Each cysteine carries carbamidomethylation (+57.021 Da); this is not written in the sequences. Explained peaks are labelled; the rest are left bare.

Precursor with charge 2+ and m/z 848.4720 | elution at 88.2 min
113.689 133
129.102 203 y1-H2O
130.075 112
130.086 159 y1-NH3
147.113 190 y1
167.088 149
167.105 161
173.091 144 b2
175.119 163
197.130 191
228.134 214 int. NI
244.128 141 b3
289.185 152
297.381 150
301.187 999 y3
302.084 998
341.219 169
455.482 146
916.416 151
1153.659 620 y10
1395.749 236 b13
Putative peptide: TAAADILENINRLPGK
ID confidence: probable, 90%
Chemical formula: C73H126N22O24
Monoisotopic mass: 1694.9315 Da
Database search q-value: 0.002
Measured neutral mass: 1694.929 Da

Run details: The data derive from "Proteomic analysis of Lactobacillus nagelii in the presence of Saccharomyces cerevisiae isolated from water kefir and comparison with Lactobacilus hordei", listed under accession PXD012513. Digestion: trypsin. The spectra come from Q Exactive HF, and fragmentation was by HCD.